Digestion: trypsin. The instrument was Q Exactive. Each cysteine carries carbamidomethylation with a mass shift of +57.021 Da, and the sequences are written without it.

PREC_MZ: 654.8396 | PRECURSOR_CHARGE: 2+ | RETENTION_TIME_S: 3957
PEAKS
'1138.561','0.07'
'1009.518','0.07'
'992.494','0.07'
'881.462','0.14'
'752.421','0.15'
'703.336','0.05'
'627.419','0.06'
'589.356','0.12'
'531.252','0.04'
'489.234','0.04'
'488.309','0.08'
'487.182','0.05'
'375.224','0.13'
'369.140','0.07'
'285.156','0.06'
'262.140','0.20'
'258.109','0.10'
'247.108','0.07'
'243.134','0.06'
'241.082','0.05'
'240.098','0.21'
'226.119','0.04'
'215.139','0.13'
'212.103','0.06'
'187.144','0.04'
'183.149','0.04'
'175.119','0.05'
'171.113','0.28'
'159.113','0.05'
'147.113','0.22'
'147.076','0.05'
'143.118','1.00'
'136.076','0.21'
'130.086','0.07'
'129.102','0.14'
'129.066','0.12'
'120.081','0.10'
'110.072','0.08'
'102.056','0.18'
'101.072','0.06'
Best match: GIEQEYTLLDK [0.99]
Formula: C58H93N13O21; Precursor mass error: +2.9 ppm; Share of listed intensity explained: 77%; Bond coverage: 9 of 10
Identified fragments:
ion	m/z
immonium Q	101.072
immonium E	102.056
y1-H2O	129.102
y1-NH3	130.086
immonium Y	136.076
a2	143.118
y1	147.113
b2	171.113
internal TL-CO	187.144
internal TL	215.139
internal EQ-H2O	240.098
internal IE	243.134
internal EQ	258.109
y2	262.140
y3	375.224
y4	488.309
y5	589.356
y6	752.421
y7	881.462
y8-NH3	992.494
y8	1009.518
y9	1138.561